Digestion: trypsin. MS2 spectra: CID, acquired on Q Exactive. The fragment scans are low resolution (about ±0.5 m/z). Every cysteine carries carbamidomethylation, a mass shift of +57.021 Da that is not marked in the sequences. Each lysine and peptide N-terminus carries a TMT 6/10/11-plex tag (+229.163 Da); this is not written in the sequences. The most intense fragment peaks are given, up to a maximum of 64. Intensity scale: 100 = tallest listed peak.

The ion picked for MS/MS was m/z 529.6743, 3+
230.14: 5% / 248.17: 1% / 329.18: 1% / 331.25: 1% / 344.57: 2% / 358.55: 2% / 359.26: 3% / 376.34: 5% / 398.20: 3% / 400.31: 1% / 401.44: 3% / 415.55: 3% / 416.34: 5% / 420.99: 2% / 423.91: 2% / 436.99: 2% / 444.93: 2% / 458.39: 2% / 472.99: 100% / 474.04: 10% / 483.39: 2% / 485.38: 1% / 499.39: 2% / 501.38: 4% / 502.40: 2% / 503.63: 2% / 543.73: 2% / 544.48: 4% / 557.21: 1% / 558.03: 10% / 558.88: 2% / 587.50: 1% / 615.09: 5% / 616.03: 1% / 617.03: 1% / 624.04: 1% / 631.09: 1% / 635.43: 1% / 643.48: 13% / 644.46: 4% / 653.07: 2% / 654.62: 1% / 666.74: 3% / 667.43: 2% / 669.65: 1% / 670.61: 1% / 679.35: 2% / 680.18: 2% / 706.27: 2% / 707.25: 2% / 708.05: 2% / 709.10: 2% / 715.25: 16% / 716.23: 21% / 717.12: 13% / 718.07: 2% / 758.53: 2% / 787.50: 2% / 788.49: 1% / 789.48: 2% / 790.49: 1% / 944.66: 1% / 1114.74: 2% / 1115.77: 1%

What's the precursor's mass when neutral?
1586.001 Da; that is (m/z − 1.00728) times 3.

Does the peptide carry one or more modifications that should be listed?
No, there is none to report.

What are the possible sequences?
1) EKLDVAPK - almost certain, 99%

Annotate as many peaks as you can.
376.34 -> y_1, 415.55 -> b_3 2+, 472.99 -> b_4 2+, 544.48 -> y_3, 558.03 -> b_6 2+, 615.09 -> y_7 2+, 643.48 -> y_4, 644.46 -> y_4 M+1, 758.53 -> y_5

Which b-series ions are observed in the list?
b3, b4 and b6.